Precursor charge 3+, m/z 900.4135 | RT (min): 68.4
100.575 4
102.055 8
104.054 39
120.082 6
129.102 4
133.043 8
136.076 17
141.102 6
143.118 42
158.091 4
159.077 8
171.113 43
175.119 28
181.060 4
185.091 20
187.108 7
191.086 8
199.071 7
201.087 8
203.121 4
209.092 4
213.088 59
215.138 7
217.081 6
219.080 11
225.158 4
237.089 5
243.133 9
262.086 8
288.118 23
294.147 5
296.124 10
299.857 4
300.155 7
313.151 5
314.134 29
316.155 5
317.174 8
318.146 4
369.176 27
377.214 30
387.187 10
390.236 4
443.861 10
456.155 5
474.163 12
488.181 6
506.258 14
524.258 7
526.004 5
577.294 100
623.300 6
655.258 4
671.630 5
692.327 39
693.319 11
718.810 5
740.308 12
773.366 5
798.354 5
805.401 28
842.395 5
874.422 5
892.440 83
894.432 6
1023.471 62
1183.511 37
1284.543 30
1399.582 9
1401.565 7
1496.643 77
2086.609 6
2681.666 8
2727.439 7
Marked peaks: y1 at 175.119, y3 at 377.214, y4 at 506.258, y5 at 577.294, y6 at 692.327, y7 at 805.401, y8 at 892.440, y9 at 1023.471, y10 at 1183.511, y11 at 1284.543, y12 at 1399.582, y13 at 1496.643, y14++ at 798.354, b2 at 171.113, b3 at 300.155, b4 at 387.187, b8 at 773.366, y1-NH3 at 158.091, y8-H2O at 874.422, y13-NH3++ at 740.308, b4-H2O at 369.176, a2 at 143.118, internal SA at 159.077, internal PD-CO at 185.091, internal SV at 187.108, internal SM-CO at 191.086, internal ES-H2O at 199.071, internal AE at 201.087, internal PD at 213.088, internal LE-CO at 215.138, internal ES at 217.081, internal SM at 219.080, internal LE at 243.133, internal TC[Carbamidomethyl] at 262.086, internal SAE at 288.118, internal PDT-H2O at 296.124, internal PDT at 314.134, internal SMV at 318.146, internal PDTC[Carbamidomethyl] at 474.163, immonium E at 102.055, immonium M at 104.054, immonium C(cam) at 133.043
Candidate peptides: {"GLESVSAEISMVPDTC[Carbamidomethyl]MSLDAETTR": "99%"}
Mods: carbamidomethylation on C16 | Molecular formula: C109H183N29O44S3 | Matched intensity: 84% | Cleavages seen: 17 of 24 | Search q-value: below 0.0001 | Source protein: Probable transcriptional regulatory protein FUT82_16160 (yebC, A0A0B7GXH5) | Precursor neutral mass: 2698.219 Da | Stretches of unproven order: G1-L2, V5-E8, I9-M11

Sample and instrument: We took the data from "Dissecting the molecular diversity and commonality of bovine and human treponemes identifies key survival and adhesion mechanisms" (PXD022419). Sample conditions: material: cell pellet. The digest was prepared with trypsin. The instrument used was Q Exactive.